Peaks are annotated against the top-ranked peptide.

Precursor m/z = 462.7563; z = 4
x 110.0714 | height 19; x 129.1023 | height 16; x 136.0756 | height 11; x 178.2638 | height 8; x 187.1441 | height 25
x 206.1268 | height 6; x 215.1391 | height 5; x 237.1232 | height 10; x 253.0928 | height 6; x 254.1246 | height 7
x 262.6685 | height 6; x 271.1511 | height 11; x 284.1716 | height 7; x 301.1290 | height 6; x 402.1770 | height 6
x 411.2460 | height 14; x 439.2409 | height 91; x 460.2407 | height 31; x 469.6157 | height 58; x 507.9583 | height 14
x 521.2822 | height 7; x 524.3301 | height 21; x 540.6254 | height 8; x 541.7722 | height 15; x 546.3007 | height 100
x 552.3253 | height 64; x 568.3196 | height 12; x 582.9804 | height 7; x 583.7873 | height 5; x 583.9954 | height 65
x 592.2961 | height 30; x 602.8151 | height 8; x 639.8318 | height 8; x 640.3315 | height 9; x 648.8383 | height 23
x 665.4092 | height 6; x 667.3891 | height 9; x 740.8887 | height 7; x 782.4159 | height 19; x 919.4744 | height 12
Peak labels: b4 at 439.24 | b5 at 552.33 | y8++ at 460.24 | y10++ at 592.30 | int. LT-CO at 187.14 | y11++ at 648.84 | a5 at 524.33 | y7 at 782.42 | imm H at 110.07 | y1-H2O at 129.10 | y9++ at 541.77 | a4 at 411.25 | y5 at 568.32 | y8 at 919.47 | b2 at 271.15 | imm Y at 136.08 | y11-H2O++ iso1 at 640.33 | y6 at 667.39 | y11-H2O++ at 639.83 | y2 at 284.17 | b2-NH3 at 254.12 | int. HD at 253.09 | int. TYH at 402.18 | int. YH at 301.13 | b6 at 665.41 | y10-NH3++ at 583.79 | int. LT at 215.14
Proposed peptide: NRPAILTYHDVGLNHK
Conf.: fairly high, 90%
PTMs: none
Formula: C82H130N26O23
Calculated mass: 1846.9802 Da
Share of listed intensity explained: 62%
Bonds covered: 10 of 15
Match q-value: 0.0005
Source protein: Protein NDRG4 (NDRG4, Q9ULP0)
Location: 29-44
Organism: Homo sapiens
Stretches of unproven order: N1-R2, P3-A4, G12-N14, H15-K16

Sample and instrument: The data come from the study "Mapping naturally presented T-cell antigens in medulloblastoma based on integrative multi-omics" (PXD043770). The material is from Homo sapiens. The sample: material: brain tumor tissue; clinical group: medulloblastoma; extract: HLA class II immunoprecipitation (Tü39 and L243). These peptides were analyzed without prior protease digestion. Instrument: Orbitrap Fusion Lumos; fragmentation: HCD.